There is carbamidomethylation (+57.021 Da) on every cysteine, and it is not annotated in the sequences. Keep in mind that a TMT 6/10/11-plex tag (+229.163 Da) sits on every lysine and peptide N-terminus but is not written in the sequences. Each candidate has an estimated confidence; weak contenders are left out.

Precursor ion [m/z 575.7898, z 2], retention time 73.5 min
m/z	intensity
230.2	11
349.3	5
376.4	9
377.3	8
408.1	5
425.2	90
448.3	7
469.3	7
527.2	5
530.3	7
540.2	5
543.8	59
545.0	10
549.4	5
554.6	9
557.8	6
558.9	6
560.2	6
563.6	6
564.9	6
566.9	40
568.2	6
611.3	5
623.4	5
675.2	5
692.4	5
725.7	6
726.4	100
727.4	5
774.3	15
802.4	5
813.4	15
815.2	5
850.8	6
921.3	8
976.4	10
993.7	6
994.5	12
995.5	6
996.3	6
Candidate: FAYDSYR [very high]
PTMs: only the fixed ones; Formula: C51[13C]4H76N11[15N]O15; Calculated mass: 1149.5658 Da; Error: -0.6 ppm; Explained intensity: 55%; Bond coverage: 6 of 6; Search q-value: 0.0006
Annotation: y3 425.2, y4 540.2, y6 774.3, b2 448.3, b3 611.3, b4 726.4, b5 813.4, b6 976.4, a1 349.3, precursor-18^2+ 566.9, b4 13C 727.4

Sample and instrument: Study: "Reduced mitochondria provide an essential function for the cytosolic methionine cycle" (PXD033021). Sample species: Paratrimastix pyriformis. Enzyme: trypsin. The instrument in this experiment was Orbitrap Fusion; ions were fragmented by CID. Expect fragment mass errors of up to 0.5 m/z.